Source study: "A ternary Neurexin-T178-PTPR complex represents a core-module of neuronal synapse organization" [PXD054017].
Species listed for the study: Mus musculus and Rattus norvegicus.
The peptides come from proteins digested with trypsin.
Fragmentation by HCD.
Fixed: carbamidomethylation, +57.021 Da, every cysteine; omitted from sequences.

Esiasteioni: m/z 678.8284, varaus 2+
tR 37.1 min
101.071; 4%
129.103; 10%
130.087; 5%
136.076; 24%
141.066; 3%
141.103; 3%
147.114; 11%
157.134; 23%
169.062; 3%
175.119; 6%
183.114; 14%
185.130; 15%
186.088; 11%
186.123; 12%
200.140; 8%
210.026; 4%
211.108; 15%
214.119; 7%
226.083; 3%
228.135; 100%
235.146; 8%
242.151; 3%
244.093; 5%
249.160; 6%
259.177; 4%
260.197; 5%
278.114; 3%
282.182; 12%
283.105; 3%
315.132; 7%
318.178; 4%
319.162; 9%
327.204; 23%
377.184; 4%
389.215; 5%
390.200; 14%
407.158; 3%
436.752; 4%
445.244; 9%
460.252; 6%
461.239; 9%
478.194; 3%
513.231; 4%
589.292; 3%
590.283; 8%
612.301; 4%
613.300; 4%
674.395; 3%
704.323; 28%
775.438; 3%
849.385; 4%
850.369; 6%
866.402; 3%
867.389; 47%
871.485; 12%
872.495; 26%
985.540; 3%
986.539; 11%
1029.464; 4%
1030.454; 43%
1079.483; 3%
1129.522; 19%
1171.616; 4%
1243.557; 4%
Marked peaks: {"147.11": "y1", "319.16": "y3", "390.20": "y4", "461.24": "y5", "590.28": "y6", "704.32": "y7", "867.39": "y8", "1030.45": "y9", "1129.52": "y10", "1243.56": "y11", "228.14": "b2", "327.20": "b3", "129.10": "y1-H2O", "130.09": "y1-NH3", "849.39": "y8-H2O", "850.37": "y8-NH3", "211.11": "b2-NH3", "200.14": "a2", "186.12": "int(NV-CO)", "214.12": "int(NV)", "226.08": "int(NE-H2O)", "244.09": "int(NE)", "278.11": "int(YN)", "315.13": "int(NEA)", "377.18": "int(NVY)", "407.16": "int(YNE)", "478.19": "int(YNEA)", "136.08": "immonium Y"}
Hits: {"INVYYNEAAGN[Deamidated]K": 0.95}
PTMs: deamidation on N11
Theoretical neutral mass: 1355.6357 Da
Intensity explained: 64%
Cleavages seen: 10 of 11